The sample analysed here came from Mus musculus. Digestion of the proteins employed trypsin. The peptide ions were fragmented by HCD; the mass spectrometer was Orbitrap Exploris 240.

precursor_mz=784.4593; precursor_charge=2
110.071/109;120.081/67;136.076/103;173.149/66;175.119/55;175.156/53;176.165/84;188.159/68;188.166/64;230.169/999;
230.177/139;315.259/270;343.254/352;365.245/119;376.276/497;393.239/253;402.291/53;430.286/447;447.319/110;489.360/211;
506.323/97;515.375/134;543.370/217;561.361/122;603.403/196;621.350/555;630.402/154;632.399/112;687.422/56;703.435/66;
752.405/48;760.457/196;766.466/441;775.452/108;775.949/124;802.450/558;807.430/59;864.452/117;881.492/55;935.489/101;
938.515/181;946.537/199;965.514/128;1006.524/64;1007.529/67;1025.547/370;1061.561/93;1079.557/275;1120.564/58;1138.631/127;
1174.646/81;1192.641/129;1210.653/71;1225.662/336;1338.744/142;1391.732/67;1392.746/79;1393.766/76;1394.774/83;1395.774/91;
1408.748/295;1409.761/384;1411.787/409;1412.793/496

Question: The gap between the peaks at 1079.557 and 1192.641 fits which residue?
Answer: The spacing comes out at 113.084. That corresponds to leucine or isoleucine (L/I), residue mass 113.084.

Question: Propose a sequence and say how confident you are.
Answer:
1) [TMT6plex]-LSISGDYNLK[TMT6plex] (0.99)

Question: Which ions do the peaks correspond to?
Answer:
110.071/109 [n/a];120.081/67 [n/a];136.076/103 [immonium Y];173.149/66 [n/a];175.119/55 [n/a];175.156/53 [n/a];176.165/84 [n/a];188.159/68 [n/a];188.166/64 [n/a];230.169/999 [whole tag];
230.177/139 [n/a];315.259/270 [a1];343.254/352 [b1];365.245/119 [n/a];376.276/497 [y1];393.239/253 [n/a];402.291/53 [a2];430.286/447 [b2];447.319/110 [n/a];489.360/211 [y2];
506.323/97 [n/a];515.375/134 [a3];543.370/217 [b3];561.361/122 [n/a];603.403/196 [y3];621.350/555 [n/a];630.402/154 [b4];632.399/112 [n/a];687.422/56 [b5];703.435/66 [n/a];
752.405/48 [n/a];760.457/196 [n/a];766.466/441 [y4];775.452/108 [precursor-H2O++];775.949/124 [precursor-NH3++];802.450/558 [b6];807.430/59 [n/a];864.452/117 [n/a];881.492/55 [y5];935.489/101 [n/a];
938.515/181 [y6];946.537/199 [n/a];965.514/128 [b7];1006.524/64 [n/a];1007.529/67 [y7-H2O];1025.547/370 [y7];1061.561/93 [n/a];1079.557/275 [b8];1120.564/58 [n/a];1138.631/127 [y8];
1174.646/81 [n/a];1192.641/129 [b9];1210.653/71 [n/a];1225.662/336 [y9];1338.744/142 [n/a];1391.732/67 [n/a];1392.746/79 [n/a];1393.766/76 [n/a];1394.774/83 [n/a];1395.774/91 [n/a];
1408.748/295 [n/a];1409.761/384 [n/a];1411.787/409 [n/a];1412.793/496 [n/a]

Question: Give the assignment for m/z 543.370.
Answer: Ion: b3. m/z: 543.370. Corresponds to the first 3 residues (LSI), charge 1+.

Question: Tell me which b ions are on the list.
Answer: b1, b2, b3, b4, b5, b6, b7, b8 and b9.

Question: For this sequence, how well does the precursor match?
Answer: Against the calculated m/z of 784.4584, the error is +1.1 ppm.